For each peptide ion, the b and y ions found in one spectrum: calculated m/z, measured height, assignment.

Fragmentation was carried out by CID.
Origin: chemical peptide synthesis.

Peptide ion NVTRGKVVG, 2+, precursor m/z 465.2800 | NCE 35
175.108: 11.2 y2; 201.639: 0.5 y4^2;
214.119: 10.2 b2; 230.150: 0.2 y5^2;
236.137: 0.2 b4^2; 264.648: 0.1 b5^2;
274.176: 2.6 y3; 308.200: 0.7 y6^2;
315.166: 0.9 b3; 328.696: 2.6 b6^2;
358.724: 6.6 y7^2; 378.230: 47.7 b7^2;
402.271: 4.1 y4; 408.259: 20.7 y8^2;
427.764: 100.0 b8^2; 459.293: 6.0 y5;
471.267: 2.2 b4; 528.289: 2.6 b5;
615.394: 1.2 y6; 656.384: 21.6 b6;
716.441: 22.3 y7; 755.452: 40.9 b7;
815.510: 0.8 y8; 854.521: 3.1 b8

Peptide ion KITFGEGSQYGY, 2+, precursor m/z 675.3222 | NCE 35
239.103: 39.5 y2; 242.186: 7.2 b2;
343.234: 22.4 b3; 367.198: 0.1 b7^2;
402.166: 58.8 y3; 474.743: 1.7 b9^2;
490.302: 35.6 b4; 530.225: 13.0 y4;
547.324: 29.3 b5; 556.275: 32.2 b10^2;
584.785: 48.0 b11^2; 617.257: 9.6 y5;
676.366: 0.1 b6; 733.388: 15.4 b7;
803.321: 9.6 y7; 820.420: 20.4 b8;
860.342: 44.9 y8; 948.479: 100.0 b9;
1007.411: 47.1 y9; 1108.458: 24.8 y10;
1111.542: 93.3 b10; 1168.563: 32.6 b11;
1221.542: 0.2 y11

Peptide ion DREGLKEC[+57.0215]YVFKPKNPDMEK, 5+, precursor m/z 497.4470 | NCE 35
147.113: 4.6 y1; 201.093: 6.1 b3^2;
204.102: 0.8 y3^2; 272.135: 8.8 b2;
276.155: 13.3 y2; 286.145: 2.1 b5^2;
310.141: 32.2 y5^2; 320.160: 4.0 y8^3;
330.155: 0.8 b8^3; 350.193: 8.9 b6^2;
362.859: 1.8 y9^3; 367.163: 6.6 y6^2;
384.510: 3.3 b9^3; 401.178: 16.5 b3;
407.196: 21.5 y3; 411.881: 7.4 y10^3;
414.714: 13.3 b7^2; 417.533: 2.3 b10^3;
431.210: 6.9 y7^2; 444.904: 7.6 y11^3;
458.199: 10.0 b4; 466.555: 11.2 b11^3;
479.737: 67.3 y8^2; 494.729: 0.1 b8^2;
522.223: 26.4 y4; 541.605: 8.2 b13^3;
543.784: 48.4 y9^2; 552.602: 14.7 y13^3;
571.283: 39.6 b5; 576.261: 52.3 b9^2;
584.303: 100.0 b14^3; 595.616: 26.3 y14^3;
617.318: 57.8 y10^2; 619.276: 42.9 y5;
625.795: 18.9 b10^2; 638.315: 14.5 y15^3;
654.668: 7.5 b16^3; 666.853: 10.0 y11^2;
693.011: 14.0 b17^3; 695.017: 4.8 y17^3;
699.330: 25.5 b11^2; 699.378: 25.5 b6;
733.319: 9.2 y6; 736.691: 19.8 b18^3;
738.031: 3.7 y18^3; 748.384: 5.1 y12^2;
763.377: 9.6 b12^2; 779.705: 1.5 b19^3;
828.400: 7.4 y13^2; 828.421: 7.4 b7;
861.413: 1.6 y7; 932.972: 0.4 b15^2;
958.466: 10.3 y8; 981.499: 0.4 b16^2;
988.452: 0.6 b8; 1013.510: 0.2 y16^2;
1086.561: 0.2 y9; 1106.542: 0.2 y18^2;
1151.515: 0.3 b9; 1233.630: 0.1 y10;
1250.583: 0.4 b10; 1397.652: 0.2 b11;
1525.747: 0.1 b12

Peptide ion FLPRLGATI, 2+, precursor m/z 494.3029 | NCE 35
233.150: 40.2 y2; 261.160: 30.6 b2;
304.187: 1.0 y3; 314.202: 0.1 b5^2;
358.213: 0.2 b3; 361.208: 0.4 y4;
364.227: 54.2 y7^2; 378.232: 0.1 b7^2;
420.769: 1.4 y8^2; 428.756: 7.6 b8^2;
474.292: 1.7 y5; 514.314: 1.8 b4;
627.398: 2.0 b5; 630.393: 0.9 y6;
684.419: 2.6 b6; 727.446: 100.0 y7;
755.456: 4.0 b7; 840.530: 0.4 y8;
856.504: 3.1 b8

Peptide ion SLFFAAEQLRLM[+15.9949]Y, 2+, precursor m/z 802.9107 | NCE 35
329.117: 11.2 y2; 348.192: 3.6 b3;
420.226: 0.1 y6^2; 442.201: 21.2 y3;
495.260: 2.2 b4; 520.266: 0.9 y8^2;
566.297: 6.0 b5; 582.314: 10.4 b10^2;
598.302: 62.1 y4; 629.318: 4.2 y10^2;
637.334: 5.6 b6; 638.856: 12.0 b11^2;
711.386: 27.9 y5; 712.374: 100.0 b12^2;
759.395: 0.7 y12^2; 766.377: 8.6 b7;
839.444: 14.7 y6; 894.436: 15.1 b8;
968.487: 16.9 y7; 1007.520: 38.3 b9;
1039.524: 19.1 y8; 1110.561: 12.5 y9;
1163.621: 53.3 b10; 1257.630: 5.7 y10;
1276.705: 32.2 b11; 1404.698: 1.0 y11;
1423.740: 0.9 b12

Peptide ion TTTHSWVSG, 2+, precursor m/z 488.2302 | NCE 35
163.071: 25.3 y2; 203.103: 1.2 b2;
221.108: 0.1 b4^2; 262.140: 4.0 y3;
304.150: 0.5 b3; 336.659: 0.1 y6^2;
357.664: 0.9 b6^2; 387.182: 0.7 y7^2;
407.198: 7.7 b7^2; 437.706: 1.7 y8^2;
441.209: 1.6 b4; 448.219: 2.9 y4;
450.714: 47.9 b8^2; 528.241: 1.7 b5;
535.251: 0.8 y5; 672.310: 0.2 y6;
714.321: 11.5 b6; 773.358: 5.2 y7;
813.389: 100.0 b7; 900.421: 0.5 b8

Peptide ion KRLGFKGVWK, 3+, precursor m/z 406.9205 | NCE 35
143.105: 0.7 b2^2; 147.113: 14.9 y1;
216.634: 0.5 y3^2; 228.158: 1.2 b4^2;
245.145: 1.7 y4^2; 285.203: 3.5 b2;
301.692: 5.0 b5^2; 309.192: 9.5 y5^2;
333.192: 17.2 y2; 365.740: 78.2 b6^2;
382.726: 4.1 y6^2; 394.250: 5.4 b7^2;
411.237: 0.4 y7^2; 432.261: 6.4 y3;
443.785: 21.2 b8^2; 455.309: 3.0 b4;
467.779: 1.3 y8^2; 489.282: 100.0 y4;
536.824: 66.7 b9^2; 545.830: 53.7 y9^2;
602.377: 23.5 b5; 617.377: 6.1 y5;
730.472: 3.2 b6; 764.445: 0.2 y6;
787.494: 0.7 b7; 886.562: 1.6 b8

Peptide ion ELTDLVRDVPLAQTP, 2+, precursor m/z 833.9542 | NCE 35
243.134: 0.1 b2; 344.182: 0.1 b3;
345.177: 1.1 y3; 414.235: 0.2 b7^2;
416.214: 0.6 y4; 459.209: 0.2 b4;
471.748: 0.1 b8^2; 498.777: 0.1 y9^2;
521.282: 0.1 b9^2; 529.298: 0.5 y5;
569.809: 0.6 b10^2; 572.293: 0.4 b5;
604.854: 0.1 y11^2; 626.351: 33.9 y6;
661.869: 2.4 b12^2; 662.367: 1.3 y12^2;
671.361: 2.5 b6; 712.891: 0.6 y13^2;
725.899: 10.2 b13^2; 769.433: 0.6 y14^2;
776.422: 100.0 b14^2; 827.462: 0.5 b7;
840.446: 0.1 y8; 942.489: 1.5 b8;
996.547: 2.7 y9; 1041.557: 63.6 b9;
1095.616: 0.9 y10; 1138.610: 0.7 b10;
1208.700: 0.5 y11; 1251.694: 7.9 b11;
1322.731: 10.4 b12; 1323.727: 6.1 y12;
1424.774: 0.1 y13; 1450.790: 8.2 b13;
1551.838: 1.0 b14